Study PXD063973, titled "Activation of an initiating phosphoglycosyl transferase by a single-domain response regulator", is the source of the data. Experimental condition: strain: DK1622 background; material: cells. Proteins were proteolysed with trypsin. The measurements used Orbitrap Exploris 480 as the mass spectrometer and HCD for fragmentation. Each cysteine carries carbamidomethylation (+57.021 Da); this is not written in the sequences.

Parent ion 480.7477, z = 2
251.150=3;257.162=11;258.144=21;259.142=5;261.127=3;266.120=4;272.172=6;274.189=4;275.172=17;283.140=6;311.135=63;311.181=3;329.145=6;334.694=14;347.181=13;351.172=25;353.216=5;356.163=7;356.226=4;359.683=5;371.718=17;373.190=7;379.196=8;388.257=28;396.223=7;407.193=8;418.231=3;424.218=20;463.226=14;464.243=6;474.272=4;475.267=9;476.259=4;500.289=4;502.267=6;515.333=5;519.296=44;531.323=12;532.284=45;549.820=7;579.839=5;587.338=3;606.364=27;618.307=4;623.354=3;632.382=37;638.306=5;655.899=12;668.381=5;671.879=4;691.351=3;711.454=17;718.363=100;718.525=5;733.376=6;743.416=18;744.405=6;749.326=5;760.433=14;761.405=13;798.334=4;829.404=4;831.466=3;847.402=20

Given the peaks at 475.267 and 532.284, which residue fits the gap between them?
Peak-to-peak difference 57.017; matches glycine (G), residue mass 57.021.

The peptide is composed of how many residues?
Its length is 9 residues.

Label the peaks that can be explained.
274.189 = y2 | 475.267 = y5 | 532.284 = y6 | 718.363 = y7 | 359.683 = y7++ | 847.402 = y8 | 257.162 = y2-NH3 | 351.172 = y7-NH3++ | 829.404 = y8-H2O

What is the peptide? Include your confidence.
IEWGGSGVR
How sure: firm, 99%
Not ruled out: none found

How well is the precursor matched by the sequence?
Theoretical m/z = 480.7485, thus error = -1.7 ppm.

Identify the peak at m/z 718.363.
For m/z 718.363, the assignment is y7: the last 7 residues (WGGSGVR), charge 1+.

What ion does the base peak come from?
m/z 718.363 = y7; the last 7 residues (WGGSGVR), charge 1+.